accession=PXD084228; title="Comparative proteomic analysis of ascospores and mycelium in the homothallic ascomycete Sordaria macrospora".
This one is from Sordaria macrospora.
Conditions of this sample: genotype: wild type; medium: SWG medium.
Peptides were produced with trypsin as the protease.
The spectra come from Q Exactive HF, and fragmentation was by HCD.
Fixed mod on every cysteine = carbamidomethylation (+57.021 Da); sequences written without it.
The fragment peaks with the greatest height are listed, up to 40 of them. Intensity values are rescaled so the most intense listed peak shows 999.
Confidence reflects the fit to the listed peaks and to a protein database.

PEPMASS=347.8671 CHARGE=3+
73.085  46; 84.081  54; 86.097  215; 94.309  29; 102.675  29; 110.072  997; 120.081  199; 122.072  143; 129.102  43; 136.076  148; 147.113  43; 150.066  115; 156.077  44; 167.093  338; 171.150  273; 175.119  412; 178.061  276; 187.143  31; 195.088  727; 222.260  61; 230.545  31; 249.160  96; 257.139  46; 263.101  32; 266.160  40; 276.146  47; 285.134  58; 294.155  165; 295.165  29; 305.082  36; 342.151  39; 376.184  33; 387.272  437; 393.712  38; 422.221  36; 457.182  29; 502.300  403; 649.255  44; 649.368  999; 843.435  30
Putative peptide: VVGHFDLVR (99%)
Elemental formula: C48H76N14O12 | Calculated mass: 1040.5767 Da | Intensity explained: 79% | Protein: Histidinol-phosphatase (SMACR_00763, A0A8S8ZXN0) | Protein positions: 174-182 | Protein's organism: Sordaria macrospora | Observed mass: 1040.579 Da | Order taken from the database: L7-V8
Peak labels:
ion	m/z
y1	175.119
y3	387.272
y4	502.300
y5	649.368
y6^2+	393.712
y7	843.435
y7^2+	422.221
a2	171.150
internal GH-CO	167.093
internal GH	195.088
internal HF-CO	257.139
internal FD	263.101
internal HF	285.134
internal VGH	294.155
internal GHFD	457.182
imm L/I	86.097
imm H	110.072
imm F	120.081